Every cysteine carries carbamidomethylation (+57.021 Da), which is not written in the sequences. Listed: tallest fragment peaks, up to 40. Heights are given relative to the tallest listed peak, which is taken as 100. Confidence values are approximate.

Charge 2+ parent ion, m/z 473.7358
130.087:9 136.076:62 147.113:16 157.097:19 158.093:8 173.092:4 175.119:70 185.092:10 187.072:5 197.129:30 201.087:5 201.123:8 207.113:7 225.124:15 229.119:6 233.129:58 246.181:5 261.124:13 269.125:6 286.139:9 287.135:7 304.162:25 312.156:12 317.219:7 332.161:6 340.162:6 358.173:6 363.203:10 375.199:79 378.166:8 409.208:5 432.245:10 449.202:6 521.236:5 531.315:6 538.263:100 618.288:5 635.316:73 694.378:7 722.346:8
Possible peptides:
1. (-17.03)-QLSPYAER	0.99
Modifications: cyclisation to pyroglutamate on the N-terminus
Chemical formula: C42H63N11O14
Calculated monoisotopic mass: 945.4556 Da
Precursor error: +1.5 ppm
Bond coverage: 6 of 7
Protein: Apolipoprotein A-IV (APOA4, F6RZ27)
Protein's organism: Equus caballus
Stretches of unproven order: Q1-L2
Matched peaks:
* 175.12 = y1
* 304.16 = y2
* 375.20 = y3
* 538.26 = y4
* 635.32 = y5
* 722.35 = y6
* 225.12 = b2
* 312.16 = b3
* 409.21 = b4
* 158.09 = y1-NH3
* 287.14 = y2-NH3
* 358.17 = y3-NH3
* 521.24 = y4-NH3
* 261.12 = y4-NH3^2
* 618.29 = y5-NH3
* 207.11 = b2-H2O
* 197.13 = a2
* 157.10 = internal SP-CO
* 173.09 = internal AE-CO
* 185.09 = internal SP
* 201.09 = internal AE
* 201.12 = internal LS
* 332.16 = internal PYA
* 136.08 = imm(Y)
Probably mixed in: VKDLATVYVDAVK (3+, m/z 474.27): y1 147.11, y2 246.18, y3 317.22, y4 432.25, y5 531.32, y6 694.38

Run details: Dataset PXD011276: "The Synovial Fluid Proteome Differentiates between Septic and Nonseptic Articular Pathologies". Sampled organism(s): Equus caballus. Proteolysis was carried out with trypsin. The experiment used Q Exactive as its mass spectrometer.